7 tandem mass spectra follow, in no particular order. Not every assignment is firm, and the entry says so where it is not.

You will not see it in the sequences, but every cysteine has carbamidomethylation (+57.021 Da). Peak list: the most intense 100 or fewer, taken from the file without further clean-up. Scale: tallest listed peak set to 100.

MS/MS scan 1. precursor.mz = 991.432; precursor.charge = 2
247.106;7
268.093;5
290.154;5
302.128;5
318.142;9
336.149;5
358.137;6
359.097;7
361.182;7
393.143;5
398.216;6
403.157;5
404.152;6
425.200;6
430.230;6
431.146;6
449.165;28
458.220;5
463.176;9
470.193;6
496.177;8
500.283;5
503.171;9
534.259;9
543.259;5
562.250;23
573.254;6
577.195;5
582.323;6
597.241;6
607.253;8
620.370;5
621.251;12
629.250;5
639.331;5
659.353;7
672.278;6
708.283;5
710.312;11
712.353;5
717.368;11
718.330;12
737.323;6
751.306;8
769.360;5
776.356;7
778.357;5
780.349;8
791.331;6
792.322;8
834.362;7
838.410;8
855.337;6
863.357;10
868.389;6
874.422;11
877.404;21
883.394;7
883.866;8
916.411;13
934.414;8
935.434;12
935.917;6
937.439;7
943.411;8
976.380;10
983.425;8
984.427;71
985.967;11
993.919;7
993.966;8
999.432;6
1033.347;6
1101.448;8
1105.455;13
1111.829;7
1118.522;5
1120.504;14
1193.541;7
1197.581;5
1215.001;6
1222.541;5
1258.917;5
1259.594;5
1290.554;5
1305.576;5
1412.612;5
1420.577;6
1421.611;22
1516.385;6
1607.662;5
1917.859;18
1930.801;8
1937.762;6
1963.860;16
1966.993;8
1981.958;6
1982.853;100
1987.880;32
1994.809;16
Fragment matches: 449.165 (b4) | 562.250 (b5) | 877.404 (y7) | 1120.504 (y9) | 1105.455 (b10) | 916.411 (y8-H2O) | 717.368 (y6) | 534.259 (a5) | 934.414 (y8) | 247.106 (b2) | 868.389 (y15^2) | 791.331 (b7) | 1305.576 (y11) | 458.220 (y4-NH3)
Interpretation: M[Oxidation]VSDIN[Deamidated]NAWGCLEQAEK [85%]; alternatively M[Oxidation]VSDINN[Deamidated]AWGCLEQAEK [10%]
Positional isomers that this scan does not fully resolve.
Intensity explained: 17% | Source protein: Alpha-actinin-1 (Actn1, Q7TPR4)

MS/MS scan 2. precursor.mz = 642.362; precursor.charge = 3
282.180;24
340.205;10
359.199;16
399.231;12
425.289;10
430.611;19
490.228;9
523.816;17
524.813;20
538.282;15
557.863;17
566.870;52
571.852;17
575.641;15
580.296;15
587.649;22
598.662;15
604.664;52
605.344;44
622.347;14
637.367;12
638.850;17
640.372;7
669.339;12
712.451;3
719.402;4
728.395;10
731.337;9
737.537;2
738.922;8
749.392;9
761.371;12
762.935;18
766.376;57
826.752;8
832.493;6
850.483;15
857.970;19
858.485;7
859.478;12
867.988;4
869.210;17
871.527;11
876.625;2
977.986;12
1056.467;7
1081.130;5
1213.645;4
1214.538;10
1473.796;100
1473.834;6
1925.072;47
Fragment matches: 1473.796 (y13) | 766.376 (y6) | 1925.072 (precursor) | 282.180 (b3) | 857.970 (y16^2) | 728.395 (y13-H2O^2) | 490.228 (y4) | 832.493 (b9-H2O) | 719.402 (b8-H2O)
Interpretation: LPAGLPTSLLT[Dehydrated]LYLDNNK [15%]; alternatively LPAGLPT[Dehydrated]SLLTLYLDNNK [15%]; alternatively LPAGLPTS[Dehydrated]LLTLYLDNNK [5%]
Positional isomers that this scan does not fully resolve.

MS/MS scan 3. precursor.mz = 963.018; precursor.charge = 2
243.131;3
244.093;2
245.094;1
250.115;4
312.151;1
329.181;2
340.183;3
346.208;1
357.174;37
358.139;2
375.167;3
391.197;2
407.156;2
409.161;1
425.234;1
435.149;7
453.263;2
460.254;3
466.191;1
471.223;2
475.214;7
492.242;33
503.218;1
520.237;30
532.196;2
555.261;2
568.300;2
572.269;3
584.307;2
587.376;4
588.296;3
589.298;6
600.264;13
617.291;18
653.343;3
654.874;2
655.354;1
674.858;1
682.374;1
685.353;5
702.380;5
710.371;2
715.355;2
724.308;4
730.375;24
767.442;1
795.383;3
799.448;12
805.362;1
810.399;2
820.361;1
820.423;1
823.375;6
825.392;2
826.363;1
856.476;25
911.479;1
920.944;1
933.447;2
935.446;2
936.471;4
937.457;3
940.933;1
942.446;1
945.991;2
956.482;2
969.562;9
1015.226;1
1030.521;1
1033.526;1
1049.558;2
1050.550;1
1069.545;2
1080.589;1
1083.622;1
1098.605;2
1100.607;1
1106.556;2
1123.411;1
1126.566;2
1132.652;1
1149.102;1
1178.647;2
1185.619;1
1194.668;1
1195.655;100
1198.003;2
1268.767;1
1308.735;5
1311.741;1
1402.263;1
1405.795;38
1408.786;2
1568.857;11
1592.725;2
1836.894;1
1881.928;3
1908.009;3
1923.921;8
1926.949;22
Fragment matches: 1195.655 (y11) | 1405.795 (y13) | 357.174 (b3) | 492.242 (a4) | 520.237 (b4) | 856.476 (y8) | 730.375 (b6) | 617.291 (b5) | 600.264 (b5-NH3) | 799.448 (y7) | 1568.857 (y14) | 969.562 (y9) | 589.298 (a5) | 702.380 (a6) | 1308.735 (y12) | 587.376 (y5) | 340.183 (int IPE) | 243.131 (b2) | 375.167 (int NYP) | 1098.605 (y10) | 1178.647 (y11-NH3) | 244.093 (int EN) | 956.482 (b8) | 654.874 (y12^2) | 407.156 (int ENY) | 1126.566 (b10) | 810.399 (b7-NH3) | 1069.545 (b9) | 329.181 (a3) | 503.218 (b4-NH3) | 1080.589 (y10-H2O) | 245.094 (int EN M+1)
Interpretation: LENYPIPELGPN[Deamidated]DVLLK [98%]
Intensity explained: 71% | Source protein: Sorbitol dehydrogenase (Sord, Q64442)

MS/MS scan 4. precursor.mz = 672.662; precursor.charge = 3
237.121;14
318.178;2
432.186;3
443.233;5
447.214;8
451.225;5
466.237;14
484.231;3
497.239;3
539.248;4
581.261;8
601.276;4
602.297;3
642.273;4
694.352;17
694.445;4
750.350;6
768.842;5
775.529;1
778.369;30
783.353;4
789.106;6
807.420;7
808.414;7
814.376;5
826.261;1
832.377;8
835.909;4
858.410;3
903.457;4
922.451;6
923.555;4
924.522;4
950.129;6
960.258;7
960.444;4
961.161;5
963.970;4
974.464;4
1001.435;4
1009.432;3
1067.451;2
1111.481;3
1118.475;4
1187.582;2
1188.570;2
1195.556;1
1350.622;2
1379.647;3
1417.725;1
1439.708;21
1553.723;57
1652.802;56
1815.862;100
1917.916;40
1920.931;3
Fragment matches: 1815.862 (y14) | 1553.723 (y12) | 1652.802 (y13) | 694.352 (y5) | 466.237 (y3) | 581.261 (y4) | 807.420 (y6) | 922.451 (y7) | 768.842 (y12-NH3^2) | 1417.725 (b12-H2O)
Interpretation: VTYVDFLAYDILDQYR + a sodium ion in place of a proton (+21.982 Da) (site open) [90%]

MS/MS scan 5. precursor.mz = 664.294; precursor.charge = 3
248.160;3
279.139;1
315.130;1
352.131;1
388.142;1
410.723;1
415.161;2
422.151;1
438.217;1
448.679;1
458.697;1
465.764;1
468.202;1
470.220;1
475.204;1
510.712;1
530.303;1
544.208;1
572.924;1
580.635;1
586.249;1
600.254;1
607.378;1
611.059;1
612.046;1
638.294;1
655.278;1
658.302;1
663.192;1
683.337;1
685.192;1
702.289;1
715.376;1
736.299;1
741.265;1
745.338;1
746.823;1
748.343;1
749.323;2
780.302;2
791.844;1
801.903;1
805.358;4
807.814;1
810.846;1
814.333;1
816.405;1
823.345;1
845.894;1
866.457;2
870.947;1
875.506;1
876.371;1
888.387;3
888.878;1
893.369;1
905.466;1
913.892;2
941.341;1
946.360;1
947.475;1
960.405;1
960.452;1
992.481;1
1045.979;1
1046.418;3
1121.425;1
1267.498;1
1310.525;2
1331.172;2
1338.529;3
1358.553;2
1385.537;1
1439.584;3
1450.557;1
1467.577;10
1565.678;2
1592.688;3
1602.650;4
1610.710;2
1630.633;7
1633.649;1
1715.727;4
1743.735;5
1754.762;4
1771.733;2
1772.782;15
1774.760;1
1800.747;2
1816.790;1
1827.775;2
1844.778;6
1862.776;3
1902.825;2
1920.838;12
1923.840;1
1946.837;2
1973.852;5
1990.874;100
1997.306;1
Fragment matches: 1990.874 (precursor) | 1772.782 (y14) | 1467.577 (b12) | 1630.633 (b13) | 1844.778 (b15) | 1743.735 (b14) | 1754.762 (y14-H2O) | 1715.727 (a14) | 805.358 (y13^2) | 1602.650 (a13) | 1338.529 (b11) | 1439.584 (a12) | 248.160 (y2) | 1592.688 (y13-NH3) | 1046.418 (b9) | 1902.825 (y15-NH3) | 1827.775 (b15-NH3) | 658.302 (precursor-H2O^3) | 1450.557 (b12-NH3) | 748.343 (y12^2)
Interpretation: AFYNNVLGEYEEYITK with a calcium ion in place of two protons (+37.947 Da); the site is not settled [90%]
Source protein: Ornithine aminotransferase, mitochondrial (Oat, P29758)

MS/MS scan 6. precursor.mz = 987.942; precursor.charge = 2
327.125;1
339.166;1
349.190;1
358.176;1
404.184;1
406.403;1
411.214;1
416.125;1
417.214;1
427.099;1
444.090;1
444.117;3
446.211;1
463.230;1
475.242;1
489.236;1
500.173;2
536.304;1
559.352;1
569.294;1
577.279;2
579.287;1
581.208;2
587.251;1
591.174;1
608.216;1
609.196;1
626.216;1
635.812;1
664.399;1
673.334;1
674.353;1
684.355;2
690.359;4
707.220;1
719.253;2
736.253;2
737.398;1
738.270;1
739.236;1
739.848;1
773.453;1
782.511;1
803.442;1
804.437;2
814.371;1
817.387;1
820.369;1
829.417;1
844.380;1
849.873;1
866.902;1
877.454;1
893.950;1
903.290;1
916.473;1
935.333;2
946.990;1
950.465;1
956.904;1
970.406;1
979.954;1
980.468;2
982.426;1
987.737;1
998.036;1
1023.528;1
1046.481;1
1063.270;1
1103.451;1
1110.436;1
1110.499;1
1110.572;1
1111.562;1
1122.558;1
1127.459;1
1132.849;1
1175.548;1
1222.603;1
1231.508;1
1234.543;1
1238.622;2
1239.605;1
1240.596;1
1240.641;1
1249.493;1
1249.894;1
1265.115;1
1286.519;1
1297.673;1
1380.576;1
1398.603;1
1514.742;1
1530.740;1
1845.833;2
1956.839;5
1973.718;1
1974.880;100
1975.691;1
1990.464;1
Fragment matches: 1974.880 (precursor) | 690.359 (y6) | 444.117 (b4-H2O) | 1845.833 (y16) | 577.279 (y5) | 935.333 (b8-NH3) | 1238.622 (y11) | 719.253 (b6-H2O) | 1023.528 (y9) | 463.230 (y4) | 1398.603 (b12) | 803.442 (y7) | 673.334 (y6-NH3) | 609.196 (b5) | 349.190 (y3) | 1110.572 (y10) | 446.211 (y4-NH3) | 475.242 (y8-NH3^2) | 1380.576 (b12-H2O)
Interpretation: EN[Deamidated]GCFQQSGYLLNNAMK [85%]
Intensity explained: 63% | Source protein: Pregnancy zone protein (Pzp, Q61838)

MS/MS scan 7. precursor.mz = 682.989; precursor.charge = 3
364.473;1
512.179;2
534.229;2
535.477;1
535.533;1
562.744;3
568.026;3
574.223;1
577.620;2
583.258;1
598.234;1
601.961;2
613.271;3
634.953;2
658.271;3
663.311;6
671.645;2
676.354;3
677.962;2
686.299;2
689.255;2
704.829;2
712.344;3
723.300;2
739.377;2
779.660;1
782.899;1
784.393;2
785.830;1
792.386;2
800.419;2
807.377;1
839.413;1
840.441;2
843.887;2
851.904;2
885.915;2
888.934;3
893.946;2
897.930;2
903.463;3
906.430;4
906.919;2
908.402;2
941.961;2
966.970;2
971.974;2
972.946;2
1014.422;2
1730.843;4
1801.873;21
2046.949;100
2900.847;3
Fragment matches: 2046.949 (precursor) | 1801.873 (y15) | 1730.843 (y14) | 676.354 (y6) | 966.970 (y16^2) | 792.386 (y13-H2O^2) | 839.413 (y7) | 574.223 (b5)
Interpretation: NMAEQIIQEIYSQVQSK with a potassium ion in place of a proton (+37.956 Da) (unlocalised) [40%]

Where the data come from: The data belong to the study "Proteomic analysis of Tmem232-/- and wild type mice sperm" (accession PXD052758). Organism(s): Mus musculus. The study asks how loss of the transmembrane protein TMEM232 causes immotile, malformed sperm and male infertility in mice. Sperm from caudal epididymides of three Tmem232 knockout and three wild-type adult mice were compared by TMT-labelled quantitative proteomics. The peptides come from proteins digested with trypsin. Instrument = timsTOF Pro. The peak lists were processed by MaxQuant, which moves fragments of known charge to their 1+ m/z.